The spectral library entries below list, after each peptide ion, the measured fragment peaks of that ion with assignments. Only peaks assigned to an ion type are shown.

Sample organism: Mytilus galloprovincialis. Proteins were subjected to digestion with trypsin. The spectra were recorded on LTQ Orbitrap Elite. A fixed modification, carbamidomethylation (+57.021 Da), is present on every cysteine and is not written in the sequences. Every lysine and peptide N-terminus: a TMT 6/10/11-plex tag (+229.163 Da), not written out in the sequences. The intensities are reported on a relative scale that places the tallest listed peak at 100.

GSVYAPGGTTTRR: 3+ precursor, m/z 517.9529
- (112.09, 4.03) Imm-R-NH3
- (136.08, 70.70) Imm-Y
- (155.08, 3.15) PG internal
- (175.12, 25.17) y1
- (212.10, 2.57) PGG internal
- (226.12, 4.53) APG internal
- (230.17, 18.81) tag ion
- (287.19, 3.22) b1
- (346.23, 4.40) a2
- (374.22, 23.05) b2
- (455.28, 3.44) b3-H2O
- (473.29, 100.00) b3
- (516.29, 4.79) y4-NH3
- (608.36, 20.19) a4
- (636.35, 70.90) b4
- (674.36, 6.97) y6-NH3
- (679.40, 13.15) a5
- (691.38, 3.35) y6
- (707.39, 31.69) b5
- (731.38, 30.35) y7-NH3
- (748.40, 12.85) y7
- (827.45, 2.59) y8-H2O
- (828.43, 39.77) y8-NH3
- (845.46, 17.93) y8
- (899.47, 7.01) y9-NH3
How sure: very strong, 99%

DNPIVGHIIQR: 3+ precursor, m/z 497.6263
- (110.07, 25.20) Imm-H
- (158.09, 1.38) y1-NH3
- (167.09, 2.91) GH-CO internal
- (175.12, 11.59) y1
- (183.15, 2.43) PI-CO internal
- (195.09, 10.34) GH internal
- (211.14, 1.09) PI internal
- (223.16, 3.32) HI-CO internal
- (230.17, 5.28) tag ion
- (242.15, 1.26) IQ internal
- (251.15, 1.86) HI internal
- (286.15, 3.21) y2-NH3
- (294.16, 9.05) VGH internal
- (303.18, 3.09) y2
- (308.17, 6.82) GHI internal
- (345.20, 7.85) b1
- (407.24, 3.61) IVGH internal
- (416.26, 13.40) y3
- (421.26, 2.21) GHII internal
- (431.25, 10.89) a2
- (459.24, 100.00) b2
- (529.35, 17.36) y4
- (556.29, 12.45) b3
- (641.38, 8.97) a4
- (649.37, 1.09) y5-NH3
- (666.40, 5.62) y5
- (669.38, 14.79) b4
- (706.40, 3.85) y6-NH3
- (723.43, 27.91) y6
- (768.45, 3.17) b5
- (822.50, 25.68) y7
- (825.47, 9.04) b6
- (935.58, 1.70) y8
How sure: very strong, 99%